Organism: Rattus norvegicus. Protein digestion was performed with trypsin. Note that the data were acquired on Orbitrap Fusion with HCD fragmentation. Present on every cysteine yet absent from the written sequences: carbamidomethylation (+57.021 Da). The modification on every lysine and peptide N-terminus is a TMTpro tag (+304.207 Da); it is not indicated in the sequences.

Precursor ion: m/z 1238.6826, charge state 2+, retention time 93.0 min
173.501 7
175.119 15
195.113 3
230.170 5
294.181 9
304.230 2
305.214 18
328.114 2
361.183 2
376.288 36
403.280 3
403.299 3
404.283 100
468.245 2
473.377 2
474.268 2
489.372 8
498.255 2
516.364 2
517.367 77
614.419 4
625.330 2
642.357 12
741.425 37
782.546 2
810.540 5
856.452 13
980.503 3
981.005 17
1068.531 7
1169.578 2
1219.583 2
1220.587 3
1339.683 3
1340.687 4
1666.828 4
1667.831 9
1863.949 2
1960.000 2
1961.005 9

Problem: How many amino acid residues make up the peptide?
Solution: 21 residues.

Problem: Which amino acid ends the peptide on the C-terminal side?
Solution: Arginine, symbol R.

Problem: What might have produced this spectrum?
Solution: VLPPVPTEGLTPDDVPALADR
Confidence in the match: 0.99

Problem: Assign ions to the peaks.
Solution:
ion	m/z
y1	175.119
internal PP	195.113
internal PPV	294.181
cleaved tag	305.214
internal PDD	328.114
y3	361.183
a1	376.288
b1	404.283
internal PALAD	468.245
y4	474.268
a2	489.372
internal PTEGL	498.255
b2	517.367
b3	614.419
y6-NH3	625.330
y6	642.357
y7	741.425
a5	782.546
b5	810.540
y8	856.452
y19²⁺	980.503
y10	1068.531
y11	1169.578
y13	1339.683
y13 iso1	1340.687
y16	1666.828
y19	1960.000

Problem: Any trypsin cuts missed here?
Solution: No missed sites.

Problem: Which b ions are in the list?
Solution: b1, b2, b3 and b5.

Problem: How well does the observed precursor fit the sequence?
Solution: The error is -1.6 ppm, given a calculated m/z of 1238.6845.